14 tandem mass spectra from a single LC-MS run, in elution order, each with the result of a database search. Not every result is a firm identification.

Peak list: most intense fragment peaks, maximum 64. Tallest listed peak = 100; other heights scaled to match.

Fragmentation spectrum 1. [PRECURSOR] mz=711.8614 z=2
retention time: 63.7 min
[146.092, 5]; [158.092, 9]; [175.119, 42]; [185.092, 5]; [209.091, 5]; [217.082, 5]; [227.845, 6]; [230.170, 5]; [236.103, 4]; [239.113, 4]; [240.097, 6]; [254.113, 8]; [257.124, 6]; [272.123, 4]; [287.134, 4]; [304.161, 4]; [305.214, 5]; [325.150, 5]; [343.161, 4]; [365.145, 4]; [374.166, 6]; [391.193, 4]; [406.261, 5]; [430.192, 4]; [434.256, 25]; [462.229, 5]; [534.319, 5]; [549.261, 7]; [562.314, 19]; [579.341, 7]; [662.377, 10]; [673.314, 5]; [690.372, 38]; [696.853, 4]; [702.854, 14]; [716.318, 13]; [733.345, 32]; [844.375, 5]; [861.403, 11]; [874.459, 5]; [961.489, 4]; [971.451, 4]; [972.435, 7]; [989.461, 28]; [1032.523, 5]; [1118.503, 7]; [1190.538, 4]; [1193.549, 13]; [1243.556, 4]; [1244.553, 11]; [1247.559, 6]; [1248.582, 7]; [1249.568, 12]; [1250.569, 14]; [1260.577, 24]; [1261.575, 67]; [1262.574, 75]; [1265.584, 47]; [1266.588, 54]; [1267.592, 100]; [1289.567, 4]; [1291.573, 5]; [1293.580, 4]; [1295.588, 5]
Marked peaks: 175.119 [y1], 304.161 [y2], 391.193 [y3], 462.229 [y4], 549.261 [y5], 733.345 [y7], 861.403 [y8], 989.461 [y9], 434.256 [b1], 562.314 [b2], 690.372 [b3], 874.459 [b5], 961.489 [b6], 1032.523 [b7], 158.092 [y1-NH3], 287.134 [y2-NH3], 374.166 [y3-NH3], 716.318 [y7-NH3], 844.375 [y8-NH3], 971.451 [y9-H2O], 972.435 [y9-NH3], 406.261 [a1], 534.319 [a2], 662.377 [a3], 702.854 [precursor-H2O²⁺], 254.113 [int(PSS-H2O)], 272.123 [int(PSS)], 343.161 [int(PSSA)], 430.192 [int(PSSAS)], 305.214 [cleaved tag]
Call: (+304.21)-EQQPSSASER
Assignment confidence: confident
From protein: Nucleoprotein TPR (TPR, P12270)

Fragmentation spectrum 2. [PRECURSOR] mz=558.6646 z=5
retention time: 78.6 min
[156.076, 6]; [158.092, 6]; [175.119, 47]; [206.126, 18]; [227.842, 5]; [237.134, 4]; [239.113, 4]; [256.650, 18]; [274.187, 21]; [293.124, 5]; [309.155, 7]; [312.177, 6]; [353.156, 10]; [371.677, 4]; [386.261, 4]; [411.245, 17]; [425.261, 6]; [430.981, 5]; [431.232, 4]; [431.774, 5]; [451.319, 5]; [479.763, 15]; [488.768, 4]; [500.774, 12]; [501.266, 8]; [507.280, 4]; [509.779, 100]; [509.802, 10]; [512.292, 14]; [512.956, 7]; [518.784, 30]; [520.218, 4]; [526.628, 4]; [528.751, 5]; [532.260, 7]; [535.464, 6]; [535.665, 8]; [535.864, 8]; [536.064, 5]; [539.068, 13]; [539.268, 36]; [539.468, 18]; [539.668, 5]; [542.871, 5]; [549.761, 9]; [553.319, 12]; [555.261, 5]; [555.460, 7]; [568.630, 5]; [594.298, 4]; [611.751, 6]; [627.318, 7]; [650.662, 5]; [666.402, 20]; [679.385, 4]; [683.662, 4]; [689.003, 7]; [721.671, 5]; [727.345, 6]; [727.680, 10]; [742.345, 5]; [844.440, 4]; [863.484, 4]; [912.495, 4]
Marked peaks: 175.119 [y1], 274.187 [y2], 411.245 [y3], 206.126 [y3²⁺], 512.292 [y4], 256.650 [y4²⁺], 627.318 [y5], 742.345 [y6], 371.677 [y6²⁺], 512.956 [b10³⁺], 158.092 [y1-NH3], 539.068 [precursor-H3PO4⁵⁺], 555.261 [precursor-NH3⁵⁺], 539.268 [precursor-H3PO4⁵⁺ iso1], 539.468 [precursor-H3PO4⁵⁺ iso2], 539.668 [precursor-H3PO4⁵⁺ iso3], 555.460 [precursor-NH3⁵⁺ iso1]
Call: (+304.21)-RVPRPPEREDS(+79.97)DNDDDTHVR
Assignment confidence: probable
From protein: Insulin receptor substrate 4 (IRS4, O14654)

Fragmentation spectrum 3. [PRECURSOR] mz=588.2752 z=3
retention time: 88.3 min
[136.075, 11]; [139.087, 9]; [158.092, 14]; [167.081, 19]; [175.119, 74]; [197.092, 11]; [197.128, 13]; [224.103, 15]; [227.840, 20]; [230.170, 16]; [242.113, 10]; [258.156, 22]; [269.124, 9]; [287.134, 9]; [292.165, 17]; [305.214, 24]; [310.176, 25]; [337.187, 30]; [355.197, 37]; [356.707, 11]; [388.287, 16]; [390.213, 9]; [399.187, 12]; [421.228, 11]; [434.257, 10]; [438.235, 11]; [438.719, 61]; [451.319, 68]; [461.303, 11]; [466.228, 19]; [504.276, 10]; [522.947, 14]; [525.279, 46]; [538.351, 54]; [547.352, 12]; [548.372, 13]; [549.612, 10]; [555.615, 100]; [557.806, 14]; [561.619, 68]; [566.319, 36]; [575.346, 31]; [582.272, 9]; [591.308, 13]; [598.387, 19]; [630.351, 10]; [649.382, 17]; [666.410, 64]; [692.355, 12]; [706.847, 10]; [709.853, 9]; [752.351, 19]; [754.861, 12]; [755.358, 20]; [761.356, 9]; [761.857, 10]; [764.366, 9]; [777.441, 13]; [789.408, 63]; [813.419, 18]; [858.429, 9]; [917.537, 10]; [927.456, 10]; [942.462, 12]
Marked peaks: 175.119 [y1], 504.276 [y4], 591.308 [y5], 692.355 [y6], 789.408 [y7], 158.092 [y1-NH3], 287.134 [y2-NH3], 858.429 [y8-H3PO4], 630.351 [b3-NH3], 438.719 [b5-H3PO4²⁺], 555.615 [precursor-H3PO4³⁺], 582.272 [precursor-H2O³⁺], 305.214 [cleaved tag]
Call: (+304.21)-GREC(+57.02)S(+79.97)PTSSLER
Assignment confidence: confident
From protein: PHD and RING finger domain-containing protein 1 (PHRF1, Q9P1Y6)

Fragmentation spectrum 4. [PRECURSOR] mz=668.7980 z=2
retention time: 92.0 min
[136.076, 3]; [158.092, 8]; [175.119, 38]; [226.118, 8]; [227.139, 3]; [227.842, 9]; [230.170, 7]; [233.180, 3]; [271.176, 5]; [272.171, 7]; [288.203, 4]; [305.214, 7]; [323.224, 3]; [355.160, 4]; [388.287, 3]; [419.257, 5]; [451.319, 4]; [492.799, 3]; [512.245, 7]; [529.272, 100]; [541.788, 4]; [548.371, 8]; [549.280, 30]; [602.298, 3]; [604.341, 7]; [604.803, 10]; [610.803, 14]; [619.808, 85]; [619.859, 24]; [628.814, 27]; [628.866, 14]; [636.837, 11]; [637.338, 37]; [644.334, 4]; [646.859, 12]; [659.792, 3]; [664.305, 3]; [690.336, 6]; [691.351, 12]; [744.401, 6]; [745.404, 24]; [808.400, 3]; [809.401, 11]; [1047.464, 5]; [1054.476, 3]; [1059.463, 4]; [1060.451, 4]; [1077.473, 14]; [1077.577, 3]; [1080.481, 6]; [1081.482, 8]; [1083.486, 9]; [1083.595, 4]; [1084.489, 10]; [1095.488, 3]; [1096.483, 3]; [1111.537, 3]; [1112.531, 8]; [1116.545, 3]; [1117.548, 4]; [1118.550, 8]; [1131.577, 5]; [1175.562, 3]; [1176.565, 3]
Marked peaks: 175.119 [y1], 288.203 [y2], 549.280 [y4], 664.305 [y5], 419.257 [b1], 158.092 [y1-NH3], 271.176 [y2-NH3], 690.336 [b4-H3PO4], 619.808 [precursor-H3PO4²⁺], 659.792 [precursor-H2O²⁺], 305.214 [cleaved tag]
Call: (+304.21)-NSS(+79.97)DTC(+57.02)LR
Assignment confidence: possible
Next best: (+304.21)-NS(+79.97)SDTC(+57.02)LR (unlikely)
From protein: TBC1 domain family member 22B (TBC1D22B, Q9NU19)

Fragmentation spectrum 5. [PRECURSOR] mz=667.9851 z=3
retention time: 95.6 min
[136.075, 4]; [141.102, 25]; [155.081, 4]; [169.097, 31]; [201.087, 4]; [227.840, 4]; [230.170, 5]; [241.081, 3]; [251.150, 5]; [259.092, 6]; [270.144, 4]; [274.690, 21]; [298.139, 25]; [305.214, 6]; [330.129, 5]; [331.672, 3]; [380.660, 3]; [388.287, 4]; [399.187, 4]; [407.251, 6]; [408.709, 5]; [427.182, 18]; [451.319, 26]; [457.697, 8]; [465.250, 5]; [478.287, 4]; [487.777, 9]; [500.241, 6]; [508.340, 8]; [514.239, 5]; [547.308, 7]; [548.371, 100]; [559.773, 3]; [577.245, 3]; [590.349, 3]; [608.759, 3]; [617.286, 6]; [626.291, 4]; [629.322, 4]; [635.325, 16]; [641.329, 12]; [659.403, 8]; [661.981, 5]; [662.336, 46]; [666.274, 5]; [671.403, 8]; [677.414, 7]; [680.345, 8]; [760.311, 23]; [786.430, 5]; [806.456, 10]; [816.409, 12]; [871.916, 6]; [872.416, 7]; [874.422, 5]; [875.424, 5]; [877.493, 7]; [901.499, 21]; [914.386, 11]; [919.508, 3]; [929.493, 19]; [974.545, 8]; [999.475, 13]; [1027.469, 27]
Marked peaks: 451.319 [y1], 508.340 [y2], 671.403 [y3], 786.430 [y4], 608.759 [b7²⁺], 666.274 [b8²⁺], 559.773 [b7-H3PO4²⁺], 617.286 [b8-H3PO4²⁺], 635.325 [precursor-H3PO4³⁺], 661.981 [precursor-H2O³⁺], 136.075 [immonium Y], 305.214 [cleaved tag]
Call: (+304.21)-RSNEET(+79.97)DDYGK(+304.21)
Assignment confidence: likely
Next best: (+304.21)-RS(+79.97)NEETDDYGK(+304.21) (unlikely)
From protein: Cyclin-dependent kinase 12 (CDK12, Q9NYV4)

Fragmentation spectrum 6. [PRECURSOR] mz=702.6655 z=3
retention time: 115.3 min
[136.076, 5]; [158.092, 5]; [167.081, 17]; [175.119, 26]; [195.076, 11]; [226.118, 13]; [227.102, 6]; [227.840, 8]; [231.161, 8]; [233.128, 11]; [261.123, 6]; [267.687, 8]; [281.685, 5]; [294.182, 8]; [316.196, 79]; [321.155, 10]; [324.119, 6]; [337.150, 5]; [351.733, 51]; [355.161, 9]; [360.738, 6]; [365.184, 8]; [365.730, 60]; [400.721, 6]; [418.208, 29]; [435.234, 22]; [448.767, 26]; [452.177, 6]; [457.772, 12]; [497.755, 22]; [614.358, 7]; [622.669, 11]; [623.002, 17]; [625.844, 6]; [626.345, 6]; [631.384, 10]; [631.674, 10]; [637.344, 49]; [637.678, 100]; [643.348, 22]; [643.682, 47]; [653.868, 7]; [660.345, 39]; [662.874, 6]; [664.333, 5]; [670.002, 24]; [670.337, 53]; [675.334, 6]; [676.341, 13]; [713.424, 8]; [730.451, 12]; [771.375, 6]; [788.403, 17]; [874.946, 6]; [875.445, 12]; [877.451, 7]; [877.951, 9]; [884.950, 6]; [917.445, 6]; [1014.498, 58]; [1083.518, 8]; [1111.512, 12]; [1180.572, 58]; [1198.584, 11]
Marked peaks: 175.119 [y1], 435.234 [y3], 660.345 [y5], 788.403 [y6], 917.445 [y7], 1014.498 [y8], 231.161 [b1²⁺], 281.685 [b2²⁺], 365.184 [b3²⁺], 158.092 [y1-NH3], 321.155 [y2-NH3], 418.208 [y3-NH3], 771.375 [y6-NH3], 1083.518 [y9-H3PO4], 1180.572 [y10-H3PO4], 631.384 [b3-H3PO4], 316.196 [b3-H3PO4²⁺], 730.451 [b4-H3PO4], 365.730 [b4-H3PO4²⁺], 497.755 [b6-H3PO4²⁺], 670.002 [precursor-H3PO4³⁺], 226.118 [int(QP)], 227.102 [int(PE)], 233.128 [int(PY-CO)], 261.123 [int(PY)], 337.150 [int(PEQ-H2O)], 355.161 [int(PEQ)], 136.076 [immonium Y], 670.337 [precursor-H3PO4³⁺ iso1]
Call: (+304.21)-RTS(+79.97)VPS(+79.97)PEQPQPYR
Assignment confidence: probable
From protein: DENN domain-containing protein 1A (DENND1A, Q8TEH3)

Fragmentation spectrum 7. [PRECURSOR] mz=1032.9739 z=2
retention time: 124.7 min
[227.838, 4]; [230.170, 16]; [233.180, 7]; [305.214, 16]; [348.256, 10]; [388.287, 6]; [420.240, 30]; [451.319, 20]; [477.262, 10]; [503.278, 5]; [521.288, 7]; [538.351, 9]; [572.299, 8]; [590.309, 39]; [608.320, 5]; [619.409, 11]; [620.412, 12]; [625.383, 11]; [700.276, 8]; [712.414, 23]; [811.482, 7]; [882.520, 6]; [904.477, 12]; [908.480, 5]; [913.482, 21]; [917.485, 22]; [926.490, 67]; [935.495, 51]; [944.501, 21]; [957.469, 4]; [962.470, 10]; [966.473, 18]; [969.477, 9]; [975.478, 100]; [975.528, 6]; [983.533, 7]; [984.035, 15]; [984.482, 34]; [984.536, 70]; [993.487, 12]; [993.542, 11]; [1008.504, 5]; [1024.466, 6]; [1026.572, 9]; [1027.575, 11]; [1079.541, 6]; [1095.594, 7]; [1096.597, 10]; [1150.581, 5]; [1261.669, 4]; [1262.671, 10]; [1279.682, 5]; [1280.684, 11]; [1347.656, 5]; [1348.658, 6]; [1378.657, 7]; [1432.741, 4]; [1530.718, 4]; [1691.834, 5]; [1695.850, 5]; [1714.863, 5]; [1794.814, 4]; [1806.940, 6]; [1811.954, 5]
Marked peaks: 451.319 [y1], 538.351 [y2], 625.383 [y3], 712.414 [y4], 811.482 [y5], 882.520 [y6], 1026.572 [y8], 420.240 [b1], 521.288 [b2], 1095.594 [y9-H3PO4], 1279.682 [y11-H3PO4], 503.278 [b2-H2O], 590.309 [b3-H3PO4], 1024.466 [precursor-NH3²⁺], 305.214 [cleaved tag], 1027.575 [y8 iso1]
Call: (+304.21)-DTS(+79.97)PSS(+79.97)GSAVSSSK(+304.21)
Assignment confidence: likely
Next best: (+304.21)-DTS(+79.97)PS(+79.97)SGSAVSSSK(+304.21) (unlikely); (+304.21)-DTSPS(+79.97)S(+79.97)GSAVSSSK(+304.21) (unlikely)
From protein: Periphilin-1 (PPHLN1, Q8NEY8)

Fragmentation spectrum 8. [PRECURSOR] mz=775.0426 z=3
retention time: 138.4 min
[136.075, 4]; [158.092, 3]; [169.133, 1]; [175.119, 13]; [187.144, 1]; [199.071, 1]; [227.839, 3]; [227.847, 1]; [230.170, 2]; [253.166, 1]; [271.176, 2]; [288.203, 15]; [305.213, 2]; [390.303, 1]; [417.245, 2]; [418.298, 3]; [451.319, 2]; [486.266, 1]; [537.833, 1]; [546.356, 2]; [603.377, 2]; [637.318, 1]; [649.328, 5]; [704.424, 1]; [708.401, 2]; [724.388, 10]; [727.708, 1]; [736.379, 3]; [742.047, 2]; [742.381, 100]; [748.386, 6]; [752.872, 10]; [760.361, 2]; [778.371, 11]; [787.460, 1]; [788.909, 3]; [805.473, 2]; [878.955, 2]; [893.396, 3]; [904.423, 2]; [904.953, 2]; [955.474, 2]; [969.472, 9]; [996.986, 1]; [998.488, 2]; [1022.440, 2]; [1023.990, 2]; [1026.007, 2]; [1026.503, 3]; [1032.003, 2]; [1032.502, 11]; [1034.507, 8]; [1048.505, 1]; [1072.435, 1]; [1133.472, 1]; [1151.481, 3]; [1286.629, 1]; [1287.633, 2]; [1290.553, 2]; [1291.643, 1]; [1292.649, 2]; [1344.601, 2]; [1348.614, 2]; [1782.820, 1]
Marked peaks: 175.119 [y1], 288.203 [y2], 417.245 [y3], 418.298 [b1], 546.356 [b2], 603.377 [b3], 704.424 [b4], 805.473 [b5], 537.833 [b7²⁺], 724.388 [b10²⁺], 788.909 [b11²⁺], 158.092 [y1-NH3], 271.176 [y2-NH3], 486.266 [y4-H3PO4], 649.328 [y5-H3PO4], 778.371 [y6-H3PO4], 893.396 [y7-H3PO4], 1022.440 [y8-H3PO4], 1151.481 [y9-H3PO4], 904.423 [y15-H3PO4²⁺], 787.460 [b5-H2O], 904.953 [b13-H3PO4²⁺], 969.472 [b14-H3PO4²⁺], 1026.007 [b15-H3PO4²⁺], 390.303 [a1], 742.381 [precursor-H3PO4³⁺], 136.075 [immonium Y], 305.213 [cleaved tag], 1026.503 [b15-H3PO4²⁺ iso1]
Call: (+304.21)-LQGTTIREEDEYS(+79.97)ELR
Assignment confidence: confident
From protein: Colorectal mutant cancer protein (MCC, P23508)

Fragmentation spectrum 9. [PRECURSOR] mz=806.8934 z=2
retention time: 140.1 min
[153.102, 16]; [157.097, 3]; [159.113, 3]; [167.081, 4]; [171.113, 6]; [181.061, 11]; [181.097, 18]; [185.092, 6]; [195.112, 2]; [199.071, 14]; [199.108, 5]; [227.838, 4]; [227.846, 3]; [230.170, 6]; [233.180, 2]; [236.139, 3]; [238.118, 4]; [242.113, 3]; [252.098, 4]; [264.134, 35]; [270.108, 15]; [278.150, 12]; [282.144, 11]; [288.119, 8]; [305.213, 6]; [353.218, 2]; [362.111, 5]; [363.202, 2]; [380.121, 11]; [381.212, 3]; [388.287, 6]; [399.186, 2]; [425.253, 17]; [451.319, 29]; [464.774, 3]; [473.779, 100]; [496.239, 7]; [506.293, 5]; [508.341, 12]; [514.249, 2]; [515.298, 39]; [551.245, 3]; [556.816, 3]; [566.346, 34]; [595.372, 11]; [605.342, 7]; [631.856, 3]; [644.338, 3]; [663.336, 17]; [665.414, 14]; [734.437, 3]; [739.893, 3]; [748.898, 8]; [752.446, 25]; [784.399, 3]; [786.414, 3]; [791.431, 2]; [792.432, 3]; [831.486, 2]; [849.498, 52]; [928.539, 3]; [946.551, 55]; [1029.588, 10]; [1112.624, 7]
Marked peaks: 451.319 [y1], 566.346 [y2], 665.414 [y3], 752.446 [y4], 849.498 [y5], 946.551 [y6], 473.779 [y6²⁺], 663.336 [y9²⁺], 288.119 [b3], 734.437 [y4-H2O], 831.486 [y5-H2O], 928.539 [y6-H2O], 464.774 [y6-H2O²⁺], 1029.588 [y7-H3PO4], 515.298 [y7-H3PO4²⁺], 199.071 [b2-H2O], 270.108 [b3-H2O], 157.097 [int(PS-CO)], 167.081 [int(PS-H2O)], 171.113 [int(PT-CO)], 181.097 [int(PT-H2O)], 185.092 [int(PS)], 195.112 [int(PP)], 199.108 [int(PT)], 264.134 [int(PPS-H2O)], 282.144 [int(PPS)], 362.111 [int(PTT(+79.97)-H2O)], 380.121 [int(PTT(+79.97))], 381.212 [int(PPSV)], 399.186 [int(PSVD)], 496.239 [int(PPSVD)], 305.213 [cleaved tag]
Call: (+42.01)-SSAPTT(+79.97)PPSVDK(+304.21)
Assignment confidence: probable
From protein: Serine/threonine-protein phosphatase 2A 56 kDa regulatory subunit epsilon isoform (PPP2R5E, Q16537)

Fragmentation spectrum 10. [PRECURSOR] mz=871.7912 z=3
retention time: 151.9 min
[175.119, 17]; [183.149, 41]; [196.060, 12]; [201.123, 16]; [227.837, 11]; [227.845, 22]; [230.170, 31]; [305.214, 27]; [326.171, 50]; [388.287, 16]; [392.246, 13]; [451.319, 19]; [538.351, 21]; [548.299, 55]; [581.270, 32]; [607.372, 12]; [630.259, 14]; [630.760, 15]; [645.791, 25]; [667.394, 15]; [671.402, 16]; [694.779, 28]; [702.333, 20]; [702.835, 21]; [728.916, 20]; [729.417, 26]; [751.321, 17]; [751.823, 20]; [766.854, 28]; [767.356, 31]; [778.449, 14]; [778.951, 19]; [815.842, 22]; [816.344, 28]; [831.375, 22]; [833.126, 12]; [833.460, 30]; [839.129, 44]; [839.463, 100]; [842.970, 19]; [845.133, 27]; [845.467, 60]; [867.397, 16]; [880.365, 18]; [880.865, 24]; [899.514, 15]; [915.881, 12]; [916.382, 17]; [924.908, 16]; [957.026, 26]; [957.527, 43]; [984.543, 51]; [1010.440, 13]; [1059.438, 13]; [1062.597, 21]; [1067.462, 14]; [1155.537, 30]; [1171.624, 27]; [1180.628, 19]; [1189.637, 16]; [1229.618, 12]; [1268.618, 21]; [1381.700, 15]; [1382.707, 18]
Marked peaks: 175.119 [y1], 1155.537 [y13], 1268.618 [y14], 1381.700 [y15], 984.543 [y18²⁺], 392.246 [b1], 548.299 [b3-H3PO4], 839.129 [precursor-H3PO4³⁺], 305.214 [cleaved tag], 839.463 [precursor-H3PO4³⁺ iso1], 1382.707 [y15 iso1]
Call: (+304.21)-SSS(+79.97)PGK(+304.21)LLGSGYGGLTGGSSR
Assignment confidence: likely
Next best: (+304.21)-SS(+79.97)SPGK(+304.21)LLGSGYGGLTGGSSR (unlikely)
From protein: CLIP-associating protein 1 (CLASP1, Q7Z460)

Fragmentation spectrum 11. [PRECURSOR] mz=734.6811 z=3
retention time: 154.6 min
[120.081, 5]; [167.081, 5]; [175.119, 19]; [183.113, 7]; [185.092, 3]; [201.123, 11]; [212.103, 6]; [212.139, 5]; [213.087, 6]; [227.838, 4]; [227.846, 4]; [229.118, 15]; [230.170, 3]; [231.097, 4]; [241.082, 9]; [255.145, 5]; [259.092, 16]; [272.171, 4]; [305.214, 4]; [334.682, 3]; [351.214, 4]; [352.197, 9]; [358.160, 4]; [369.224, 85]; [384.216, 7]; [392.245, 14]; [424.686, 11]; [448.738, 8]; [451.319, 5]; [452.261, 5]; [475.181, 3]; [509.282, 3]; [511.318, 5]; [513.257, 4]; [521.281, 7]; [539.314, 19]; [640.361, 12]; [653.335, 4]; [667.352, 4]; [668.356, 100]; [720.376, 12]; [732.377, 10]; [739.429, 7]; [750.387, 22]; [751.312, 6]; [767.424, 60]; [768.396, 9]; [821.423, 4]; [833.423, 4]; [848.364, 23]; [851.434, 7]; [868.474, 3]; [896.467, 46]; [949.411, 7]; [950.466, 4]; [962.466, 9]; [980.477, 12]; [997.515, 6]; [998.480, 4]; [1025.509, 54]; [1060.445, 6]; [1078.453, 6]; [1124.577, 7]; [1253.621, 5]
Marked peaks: 175.119 [y1], 272.171 [y2], 369.224 [y3], 751.312 [y6], 848.364 [y7], 424.686 [y7²⁺], 949.411 [y8], 1078.453 [y9], 392.245 [b1], 539.314 [b2], 668.356 [b3], 767.424 [b4], 896.467 [b5], 1025.509 [b6], 1124.577 [b7], 1253.621 [b8], 255.145 [y2-NH3], 351.214 [y3-H2O], 352.197 [y3-NH3], 452.261 [y4-H3PO4], 653.335 [y6-H3PO4], 750.387 [y7-H3PO4], 851.434 [y8-H3PO4], 980.477 [y9-H3PO4], 1060.445 [y9-H2O], 511.318 [a2], 640.361 [a3], 739.429 [a4], 868.474 [a5], 997.515 [a6], 201.123 [int(EV-CO)], 212.103 [int(PN)], 213.087 [int(ET-H2O)], 229.118 [int(EV)], 231.097 [int(ET)], 241.082 [int(EE-H2O)], 259.092 [int(EE)], 358.160 [int(EVE)], 120.081 [immonium F], 305.214 [cleaved tag]
Call: (+304.21)-SFEVEEVETPNST(+79.97)PPR
Assignment confidence: probable
From protein: Septin-9 (SEPTIN9, Q9UHD8)

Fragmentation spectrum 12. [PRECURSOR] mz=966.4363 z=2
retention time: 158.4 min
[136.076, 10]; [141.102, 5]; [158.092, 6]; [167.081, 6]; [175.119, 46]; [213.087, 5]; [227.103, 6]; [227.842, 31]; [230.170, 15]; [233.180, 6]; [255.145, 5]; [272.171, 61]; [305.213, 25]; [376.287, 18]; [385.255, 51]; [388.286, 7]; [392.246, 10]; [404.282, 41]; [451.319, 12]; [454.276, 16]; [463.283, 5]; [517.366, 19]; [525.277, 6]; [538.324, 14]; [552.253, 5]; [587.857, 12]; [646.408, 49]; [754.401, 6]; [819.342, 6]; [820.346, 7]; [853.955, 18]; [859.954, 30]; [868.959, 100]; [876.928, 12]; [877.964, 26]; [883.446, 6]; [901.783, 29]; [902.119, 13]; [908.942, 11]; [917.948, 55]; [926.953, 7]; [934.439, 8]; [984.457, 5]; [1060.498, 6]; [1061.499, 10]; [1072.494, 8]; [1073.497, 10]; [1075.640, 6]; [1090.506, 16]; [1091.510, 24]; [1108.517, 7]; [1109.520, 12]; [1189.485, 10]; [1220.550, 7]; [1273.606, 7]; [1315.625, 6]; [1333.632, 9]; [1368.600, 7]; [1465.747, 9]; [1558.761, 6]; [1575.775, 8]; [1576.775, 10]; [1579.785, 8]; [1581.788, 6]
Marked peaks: 175.119 [y1], 272.171 [y2], 404.282 [b1], 517.366 [b2], 646.408 [b3], 158.092 [y1-NH3], 255.145 [y2-NH3], 525.277 [y5-H3PO4], 376.287 [a1], 305.213 [cleaved tag]
Call: (+304.21)-VIEPPAAS(+79.97)C(+57.02)PSS(+79.97)PR
Assignment confidence: likely
Next best: (+304.21)-VIEPPAAS(+79.97)C(+57.02)PS(+79.97)SPR (unlikely)
From protein: Ral guanine nucleotide dissociation stimulator-like 3 (RGL3, Q3MIN7)

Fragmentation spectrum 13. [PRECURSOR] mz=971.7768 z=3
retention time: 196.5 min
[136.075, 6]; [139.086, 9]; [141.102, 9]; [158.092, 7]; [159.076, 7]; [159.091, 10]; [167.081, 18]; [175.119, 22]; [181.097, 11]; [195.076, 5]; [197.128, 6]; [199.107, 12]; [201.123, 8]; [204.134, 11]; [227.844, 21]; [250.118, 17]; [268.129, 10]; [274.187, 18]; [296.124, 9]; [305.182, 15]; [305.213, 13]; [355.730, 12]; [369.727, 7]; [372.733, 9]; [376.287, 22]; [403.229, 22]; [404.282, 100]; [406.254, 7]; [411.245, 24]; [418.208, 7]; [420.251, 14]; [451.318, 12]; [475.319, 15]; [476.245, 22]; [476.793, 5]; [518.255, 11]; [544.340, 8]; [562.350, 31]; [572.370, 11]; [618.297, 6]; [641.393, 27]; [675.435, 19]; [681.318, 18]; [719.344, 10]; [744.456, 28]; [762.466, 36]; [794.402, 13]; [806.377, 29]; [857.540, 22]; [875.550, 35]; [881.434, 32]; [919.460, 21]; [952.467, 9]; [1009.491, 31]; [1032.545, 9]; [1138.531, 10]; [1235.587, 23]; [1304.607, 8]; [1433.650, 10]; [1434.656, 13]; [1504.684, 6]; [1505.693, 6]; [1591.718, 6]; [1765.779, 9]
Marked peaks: 175.119 [y1], 274.187 [y2], 403.229 [y3], 518.255 [y4], 681.318 [y5], 794.402 [y6], 881.434 [y7], 952.467 [y8], 1009.491 [y9], 1138.531 [y10], 1235.587 [y11], 618.297 [y11²⁺], 404.282 [b1], 572.370 [b3], 158.092 [y1-NH3], 1304.607 [y12-H3PO4], 1433.650 [y13-H3PO4], 1504.684 [y14-H3PO4], 1591.718 [y15-H3PO4], 1765.779 [y17-H3PO4], 641.393 [b4-H3PO4], 919.460 [b6-H2O], 1032.545 [b7-H2O], 376.287 [a1], 159.076 [int(SA)], 181.097 [int(PT-H2O)], 199.107 [int(PT)], 201.123 [int(LS)], 136.075 [immonium Y], 305.213 [cleaved tag], 1434.656 [y13-H3PO4 iso1], 1505.693 [y14-H3PO4 iso1]
Call: (+304.21)-VPAS(+79.97)PTLSSSAES(+79.97)PEGASLYDEVR
Assignment confidence: confident
From protein: Transcription factor SOX-11 (SOX11, P35716)

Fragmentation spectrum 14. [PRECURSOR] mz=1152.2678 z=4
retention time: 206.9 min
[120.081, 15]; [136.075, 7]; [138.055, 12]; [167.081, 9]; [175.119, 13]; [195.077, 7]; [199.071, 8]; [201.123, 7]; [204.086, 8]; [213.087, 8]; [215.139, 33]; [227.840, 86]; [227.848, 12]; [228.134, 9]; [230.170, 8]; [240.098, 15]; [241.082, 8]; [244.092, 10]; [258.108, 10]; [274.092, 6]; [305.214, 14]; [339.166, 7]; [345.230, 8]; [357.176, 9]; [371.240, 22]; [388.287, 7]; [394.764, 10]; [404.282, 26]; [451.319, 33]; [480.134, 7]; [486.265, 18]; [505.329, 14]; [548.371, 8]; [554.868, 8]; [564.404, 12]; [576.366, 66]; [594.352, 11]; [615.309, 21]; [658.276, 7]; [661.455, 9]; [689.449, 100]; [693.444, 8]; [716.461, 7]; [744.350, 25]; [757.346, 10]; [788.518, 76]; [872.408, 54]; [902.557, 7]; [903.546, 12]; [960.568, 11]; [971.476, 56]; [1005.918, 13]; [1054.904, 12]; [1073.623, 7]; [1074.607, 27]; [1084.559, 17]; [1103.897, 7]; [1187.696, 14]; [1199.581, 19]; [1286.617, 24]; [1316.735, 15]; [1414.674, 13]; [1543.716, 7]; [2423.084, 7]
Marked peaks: 215.139 [y2], 371.240 [y3], 486.265 [y4], 615.309 [y5], 744.350 [y6], 872.408 [y7], 971.476 [y8], 1084.559 [y9], 1199.581 [y10], 1286.617 [y11], 1414.674 [y12], 1543.716 [y13], 404.282 [b1], 505.329 [b2], 576.366 [b3], 689.449 [b4], 788.518 [b5], 902.557 [b6], 1073.623 [b8], 548.371 [a3], 661.455 [a4], 228.134 [int(NI)], 240.098 [int(EQ-H2O)], 244.092 [int(QD)], 258.108 [int(EQ)], 339.166 [int(NIE-H2O)], 357.176 [int(NIE)], 120.081 [immonium F], 305.214 [cleaved tag]
Call: (+304.21)-VTALVNGNIEQM(+15.99)GNGFQDLQDDS(+79.97)SEEQSDIVQEEDRPV
Assignment confidence: possible
Next best: (+304.21)-VTALVNGNIEQM(+15.99)GNGFQDLQDDSS(+79.97)EEQSDIVQEEDRPV (possible)
From protein: V-set and immunoglobulin domain-containing protein 10 (VSIG10, Q8N0Z9)

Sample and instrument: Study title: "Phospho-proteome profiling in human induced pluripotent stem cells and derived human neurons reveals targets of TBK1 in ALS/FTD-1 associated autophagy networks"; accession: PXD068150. The sample derives from Homo sapiens. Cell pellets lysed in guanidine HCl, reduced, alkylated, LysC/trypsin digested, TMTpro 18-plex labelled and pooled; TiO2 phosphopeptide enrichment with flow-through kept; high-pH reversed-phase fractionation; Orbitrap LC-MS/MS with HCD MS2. The sample: method: TMTpro 18-plex, Orbitrap HCD MS2. For digestion, trypsin was used. Which fragmentation method? HCD.